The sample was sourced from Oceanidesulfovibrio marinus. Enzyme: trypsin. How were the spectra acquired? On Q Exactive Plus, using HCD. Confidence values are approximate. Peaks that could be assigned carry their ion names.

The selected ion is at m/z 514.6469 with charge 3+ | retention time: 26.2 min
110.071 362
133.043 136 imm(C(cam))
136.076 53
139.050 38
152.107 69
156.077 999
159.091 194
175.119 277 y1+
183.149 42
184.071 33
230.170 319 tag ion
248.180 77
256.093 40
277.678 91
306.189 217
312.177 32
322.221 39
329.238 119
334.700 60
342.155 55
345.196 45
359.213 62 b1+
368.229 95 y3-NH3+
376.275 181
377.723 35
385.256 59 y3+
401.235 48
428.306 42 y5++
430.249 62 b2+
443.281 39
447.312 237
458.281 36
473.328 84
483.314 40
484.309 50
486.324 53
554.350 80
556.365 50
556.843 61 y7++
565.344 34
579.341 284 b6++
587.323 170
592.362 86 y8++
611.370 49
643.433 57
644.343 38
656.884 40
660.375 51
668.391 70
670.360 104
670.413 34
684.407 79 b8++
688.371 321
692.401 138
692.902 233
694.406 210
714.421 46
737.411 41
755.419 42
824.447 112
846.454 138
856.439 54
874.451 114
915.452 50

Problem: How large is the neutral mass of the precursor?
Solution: 1540.919 Da, obtained as 3 × (m/z − 1.00728).

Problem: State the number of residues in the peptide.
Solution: 9 amino acid residues.

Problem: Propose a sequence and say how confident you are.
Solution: (tmt)-EAPC(cam)LK(tmt)PIR [99%]

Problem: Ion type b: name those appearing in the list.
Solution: b1, b2, b6 and b8.

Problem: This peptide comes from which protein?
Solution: Uncharacterized protein (E8L03_15310, A0ABX6NHV0), residues 260 to 268.

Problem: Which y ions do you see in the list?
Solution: y1, y3, y5, y7 and y8.